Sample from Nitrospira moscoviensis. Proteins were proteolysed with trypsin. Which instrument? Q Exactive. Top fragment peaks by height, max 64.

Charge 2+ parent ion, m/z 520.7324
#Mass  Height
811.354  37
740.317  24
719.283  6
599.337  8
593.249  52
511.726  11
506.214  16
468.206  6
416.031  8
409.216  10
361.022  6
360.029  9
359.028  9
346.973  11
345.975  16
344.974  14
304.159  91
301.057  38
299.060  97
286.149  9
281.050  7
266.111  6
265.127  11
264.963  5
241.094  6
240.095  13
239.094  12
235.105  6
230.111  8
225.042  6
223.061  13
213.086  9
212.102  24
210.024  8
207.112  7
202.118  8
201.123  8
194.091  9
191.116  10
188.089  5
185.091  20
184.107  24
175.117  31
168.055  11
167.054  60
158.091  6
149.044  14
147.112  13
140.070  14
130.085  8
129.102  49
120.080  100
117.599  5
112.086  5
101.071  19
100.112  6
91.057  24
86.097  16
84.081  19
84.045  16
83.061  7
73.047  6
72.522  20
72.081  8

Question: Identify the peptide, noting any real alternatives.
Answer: QTAFSSDER (very high)

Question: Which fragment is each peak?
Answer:
imm(E-H2O)	84.045
a1	101.071
imm(R-NH3)	112.086
imm(F)	120.080
y1-NH3	158.091
y1	175.117
a2	202.118
b2-H2O	212.102
b2-NH3	213.086
b2	230.111
y2-H2O	286.149
y2	304.159
y4	506.214
precursor-H2O^2	511.726
y5	593.249
y6	740.317
y7	811.354

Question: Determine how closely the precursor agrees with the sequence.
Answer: Expected m/z 520.7358; deviation -6.5 ppm.

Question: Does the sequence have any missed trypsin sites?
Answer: No missed cleavages.